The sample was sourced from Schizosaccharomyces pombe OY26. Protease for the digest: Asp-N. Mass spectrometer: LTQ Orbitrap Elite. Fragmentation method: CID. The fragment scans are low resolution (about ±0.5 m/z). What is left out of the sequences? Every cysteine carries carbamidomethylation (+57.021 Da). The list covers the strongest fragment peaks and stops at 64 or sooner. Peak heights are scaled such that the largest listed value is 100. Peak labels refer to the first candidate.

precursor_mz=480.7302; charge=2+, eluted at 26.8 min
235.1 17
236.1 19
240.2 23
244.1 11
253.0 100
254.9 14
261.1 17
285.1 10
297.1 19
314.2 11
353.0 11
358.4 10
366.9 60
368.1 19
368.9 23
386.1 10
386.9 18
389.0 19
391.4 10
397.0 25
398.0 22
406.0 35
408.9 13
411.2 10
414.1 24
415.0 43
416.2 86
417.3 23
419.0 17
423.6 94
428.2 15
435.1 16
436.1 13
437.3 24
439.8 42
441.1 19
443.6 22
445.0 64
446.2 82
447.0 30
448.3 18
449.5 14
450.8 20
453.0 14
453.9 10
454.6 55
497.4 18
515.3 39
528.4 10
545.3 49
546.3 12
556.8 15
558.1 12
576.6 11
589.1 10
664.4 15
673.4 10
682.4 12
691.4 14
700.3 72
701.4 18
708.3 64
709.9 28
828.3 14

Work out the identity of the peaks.
261.1 → y2
446.2 → y4
545.3 → y5
708.3 → y6
423.6 → y7++
253.0 → b2
416.2 → b3
515.3 → b4
700.3 → b6
828.3 → b7
235.1 → b2-H2O
682.4 → b6-H2O
417.3 → b3 13C
447.0 → y4 13C
546.3 → y5 13C
701.4 → b6 13C

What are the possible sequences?
DHYVGQKN, 99%

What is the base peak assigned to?
m/z: 253.0 | Ion: b2 | Description: the first 2 residues (DH), charge 1+

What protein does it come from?
Alpha-amylase 3 (aah3, Q9Y7S9), residues 417 to 424.

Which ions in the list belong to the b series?
b2, b3, b4, b6 and b7.